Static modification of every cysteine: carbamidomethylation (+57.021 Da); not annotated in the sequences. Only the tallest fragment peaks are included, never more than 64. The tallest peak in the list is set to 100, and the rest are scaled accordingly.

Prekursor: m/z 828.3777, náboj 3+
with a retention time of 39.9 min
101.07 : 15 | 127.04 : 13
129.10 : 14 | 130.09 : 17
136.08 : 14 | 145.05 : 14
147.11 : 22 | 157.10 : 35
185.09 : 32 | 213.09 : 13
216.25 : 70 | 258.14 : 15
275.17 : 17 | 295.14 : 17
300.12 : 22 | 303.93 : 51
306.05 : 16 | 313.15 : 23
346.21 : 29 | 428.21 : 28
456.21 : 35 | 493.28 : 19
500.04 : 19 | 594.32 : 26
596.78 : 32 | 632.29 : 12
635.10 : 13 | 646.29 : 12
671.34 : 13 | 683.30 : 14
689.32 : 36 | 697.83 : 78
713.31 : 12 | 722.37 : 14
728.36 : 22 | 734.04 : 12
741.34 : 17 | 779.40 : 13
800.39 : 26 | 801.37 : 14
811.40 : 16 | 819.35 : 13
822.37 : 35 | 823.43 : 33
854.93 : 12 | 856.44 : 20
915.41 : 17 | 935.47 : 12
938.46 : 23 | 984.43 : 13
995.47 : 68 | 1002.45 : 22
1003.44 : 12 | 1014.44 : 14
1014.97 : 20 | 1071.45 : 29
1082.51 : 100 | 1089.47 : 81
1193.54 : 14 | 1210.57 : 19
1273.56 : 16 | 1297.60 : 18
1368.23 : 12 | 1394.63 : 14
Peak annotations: {"147.11": "y1+ +K", "275.17": "y2+ +Q", "346.21": "y3+ +A", "493.28": "y4+ +F", "594.32": "y5+ +T", "722.37": "y6+ +Q", "823.43": "y7+ +T", "938.46": "y8+ +D", "995.47": "y9+ +G", "1082.51": "y10+ +S", "1210.57": "y11+ +Q", "1297.60": "y12+ +S", "1394.63": "y13+ +P", "697.83": "y13++", "741.34": "y14++ +S", "1014.44": "y19++", "185.09": "b2+ +SP", "300.12": "b3+ +D", "456.21": "b5+ +GV", "671.34": "b7+ +SK", "915.41": "b9+ +DE", "1002.45": "b10+ +S", "1089.47": "b11+ +S", "1273.56": "b13+ +PS", "129.10": "y1-H2O+", "130.09": "y1-NH3+", "258.14": "y2-NH3+", "1193.54": "y11-NH3+", "596.78": "y11-H2O++", "689.32": "y13-NH3++", "984.43": "b10-H2O+", "1071.45": "b11-H2O+", "157.10": "a2+", "428.21": "a5+", "822.37": "precursor-H2O+++", "213.09": "int(PD)", "295.14": "int(PSQ-H2O)", "313.15": "int(PSQ)", "101.07": "imm Q"}
Interpretation: SPDGVSKDESSPSQSGDTQTFAQK
Confidence in the match: confident
Modified residues: none
Elemental formula: C101H159N29O44
Calculated mass: 2482.1096 Da
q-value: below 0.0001
Protein's organism: Mus musculus
Observed mass: 2482.111 Da

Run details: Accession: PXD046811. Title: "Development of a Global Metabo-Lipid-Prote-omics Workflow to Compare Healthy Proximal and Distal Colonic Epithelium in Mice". The sample was obtained from Mus musculus. Sample conditions: genotype: wild type; health: healthy. The protein sample was treated with trypsin for digestion. Instrument = Q Exactive HF-X; fragmentation = HCD.